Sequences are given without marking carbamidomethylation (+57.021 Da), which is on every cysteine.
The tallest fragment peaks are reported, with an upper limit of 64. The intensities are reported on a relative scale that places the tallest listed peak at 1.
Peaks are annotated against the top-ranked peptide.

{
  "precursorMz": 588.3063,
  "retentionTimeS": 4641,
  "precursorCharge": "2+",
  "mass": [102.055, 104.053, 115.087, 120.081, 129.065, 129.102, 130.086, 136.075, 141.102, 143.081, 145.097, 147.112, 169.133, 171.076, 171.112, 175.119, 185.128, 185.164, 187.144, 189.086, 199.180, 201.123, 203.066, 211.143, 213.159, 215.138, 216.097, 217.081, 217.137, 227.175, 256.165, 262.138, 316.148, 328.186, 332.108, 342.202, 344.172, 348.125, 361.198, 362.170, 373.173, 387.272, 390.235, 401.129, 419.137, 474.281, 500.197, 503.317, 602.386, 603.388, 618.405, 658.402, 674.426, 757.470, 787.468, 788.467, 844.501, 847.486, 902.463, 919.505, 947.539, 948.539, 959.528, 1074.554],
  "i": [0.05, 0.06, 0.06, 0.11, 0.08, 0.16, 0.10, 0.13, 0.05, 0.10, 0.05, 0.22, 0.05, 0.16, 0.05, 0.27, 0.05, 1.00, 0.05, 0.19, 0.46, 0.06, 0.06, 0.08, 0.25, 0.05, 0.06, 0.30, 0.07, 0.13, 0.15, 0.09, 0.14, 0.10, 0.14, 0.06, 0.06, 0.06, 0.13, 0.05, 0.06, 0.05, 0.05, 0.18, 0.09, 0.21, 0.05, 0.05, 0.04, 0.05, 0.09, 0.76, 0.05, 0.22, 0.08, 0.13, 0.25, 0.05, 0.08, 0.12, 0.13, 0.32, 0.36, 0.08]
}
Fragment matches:
175.119 → y1 +R
361.198 → y2 +W
474.281 → y3 +I
658.402 → y5 +AI
757.470 → y6 +V
844.501 → y7 +S
959.528 → y8 +D
1074.554 → y9 +D
217.081 → b2 +TD
332.108 → b3 +D
419.137 → b4 +S
344.172 → y2-17
401.129 → b4-18
500.197 → b5-18
189.086 → a2
373.173 → int. DSVA
ID: TDDSVAIIWR
Conf.: secure
Alternatives: -
Error: -0.2 ppm
Share of listed intensity explained: 37%
Backbone bonds with an ion: 8 of 9
Source protein: AMP-dependent synthetase/ligase domain-containing protein (AXG93_333s1060, A0A176VUG2)
Location: 191-200
Protein's organism: Marchantia polymorpha
Precursor neutral mass: 1174.598 Da
Residues the ladder does not order: A6-I7
Looks chimeric with: AALMNAVIAATK (2+), giving b2 143.081, y1 147.112, b3 256.165, y4 390.235, y5 503.317, y6 602.386, y8 787.468

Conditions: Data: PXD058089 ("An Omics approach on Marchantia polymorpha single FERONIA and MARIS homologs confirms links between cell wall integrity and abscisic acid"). Sampled organism(s): Marchantia polymorpha. Sample details: run type: fraction series; material: thallus with rhizoids; pooled conditions: Tak-1, Tak-2, Mpfer-1, Mpmri-1; extract: strong cation exchange fractionation; fraction: SCX fraction 6. Digestion: trypsin. Setup: Q Exactive Plus, HCD.